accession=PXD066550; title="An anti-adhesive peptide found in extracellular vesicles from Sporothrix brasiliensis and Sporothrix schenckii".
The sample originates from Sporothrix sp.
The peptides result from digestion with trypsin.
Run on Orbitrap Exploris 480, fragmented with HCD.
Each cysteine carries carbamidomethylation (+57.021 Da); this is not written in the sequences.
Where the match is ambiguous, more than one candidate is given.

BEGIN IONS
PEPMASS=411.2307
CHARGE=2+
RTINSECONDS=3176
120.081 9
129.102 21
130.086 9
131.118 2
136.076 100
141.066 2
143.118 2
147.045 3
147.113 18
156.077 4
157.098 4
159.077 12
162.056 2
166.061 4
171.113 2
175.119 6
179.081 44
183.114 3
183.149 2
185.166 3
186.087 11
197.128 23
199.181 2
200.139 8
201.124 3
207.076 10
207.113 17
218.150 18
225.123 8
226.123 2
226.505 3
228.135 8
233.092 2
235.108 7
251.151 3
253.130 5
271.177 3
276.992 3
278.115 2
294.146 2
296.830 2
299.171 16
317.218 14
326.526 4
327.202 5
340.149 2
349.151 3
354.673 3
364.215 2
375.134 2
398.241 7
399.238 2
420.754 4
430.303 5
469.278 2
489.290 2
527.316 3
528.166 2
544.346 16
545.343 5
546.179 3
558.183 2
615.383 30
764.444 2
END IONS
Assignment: (carb)-YANIVAK
Reliability: 85%
Mods: carbamylation on the N-terminus | Formula: C37H60N10O11 | Intensity explained: 67% | Bond coverage: 6 of 6 | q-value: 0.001 | Observed mass: 820.447 Da | Order not fixed by the main ion series: none
Peaks accounted for:
- 129.102: y(1)-H2O
- 130.086: y(1)-NH3
- 136.076: immonium Y
- 143.118: internal VA-CO
- 147.113: y(1)
- 171.113: internal VA
- 179.081: a(1)
- 186.087: internal AN
- 200.139: y(2)-H2O
- 201.124: y(2)-NH3
- 207.076: b(1)
- 218.150: y(2)
- 228.135: internal NI
- 278.115: b(2)
- 299.171: internal ANI
- 317.218: y(3)
- 327.202: internal NIV
- 375.134: b(3)-NH3
- 398.241: internal ANIV
- 430.303: y(4)
- 527.316: y(5)-NH3
- 544.346: y(5)
- 615.383: y(6)